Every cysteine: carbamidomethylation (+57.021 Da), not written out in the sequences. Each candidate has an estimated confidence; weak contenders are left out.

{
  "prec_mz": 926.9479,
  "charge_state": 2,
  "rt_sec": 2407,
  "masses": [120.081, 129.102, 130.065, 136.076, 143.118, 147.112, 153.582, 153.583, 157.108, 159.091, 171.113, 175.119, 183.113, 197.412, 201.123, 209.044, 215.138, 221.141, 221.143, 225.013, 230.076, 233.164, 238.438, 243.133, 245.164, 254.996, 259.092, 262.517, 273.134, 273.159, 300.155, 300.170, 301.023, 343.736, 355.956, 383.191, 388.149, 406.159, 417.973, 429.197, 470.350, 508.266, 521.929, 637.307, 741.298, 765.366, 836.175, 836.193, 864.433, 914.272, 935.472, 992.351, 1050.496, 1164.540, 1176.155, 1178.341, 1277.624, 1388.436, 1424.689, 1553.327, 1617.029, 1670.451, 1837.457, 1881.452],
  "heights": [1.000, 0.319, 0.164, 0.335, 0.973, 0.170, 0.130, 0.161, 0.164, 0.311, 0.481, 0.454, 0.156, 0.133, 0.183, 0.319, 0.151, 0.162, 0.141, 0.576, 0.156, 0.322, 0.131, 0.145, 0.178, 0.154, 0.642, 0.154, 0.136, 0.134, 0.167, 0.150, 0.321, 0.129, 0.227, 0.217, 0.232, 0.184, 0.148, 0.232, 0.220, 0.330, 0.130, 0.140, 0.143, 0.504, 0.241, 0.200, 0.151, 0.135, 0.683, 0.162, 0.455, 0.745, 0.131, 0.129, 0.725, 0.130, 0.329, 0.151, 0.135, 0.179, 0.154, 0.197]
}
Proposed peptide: GIEEFINDAVQEFWR - firm
Mods: none
Theoretical neutral mass: 1851.8792 Da
Mass error: +1.1 ppm
Share of listed intensity explained: 55%
Cleavages seen: 12 of 14
Protein: Putative Na(+)-translocating NADH-quinone reductase subunit C (NqrC, Q1Q256)
Location: 206-220
Precursor neutral mass: 1851.881 Da
Assignments: 120.08: Imm-F | 143.12: a2 | 157.11: y1-H2O | 159.09: Imm-W | 171.11: b2 | 175.12: y1 | 215.14: int(IE-CO) | 230.08: int(ND) | 243.13: int(IE) | 259.09: int(EE) | 300.16: b3 | 388.15: int(EEF-H2O) | 406.16: int(EEF) | 429.20: b4 | 508.27: y3 | 637.31: y4 | 765.37: y5 | 864.43: y6 | 935.47: y7 | 1050.50: y8 | 1164.54: y9 | 1277.62: y10 | 1424.69: y11

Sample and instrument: Organisms in this study: Candidatus Kuenenia stuttgartensis and Candidatus Brocadia sapporoensis. Sample conditions: material: enrichment culture biomass. The peptides come from proteins digested with trypsin. Instrument: Q Exactive, HCD.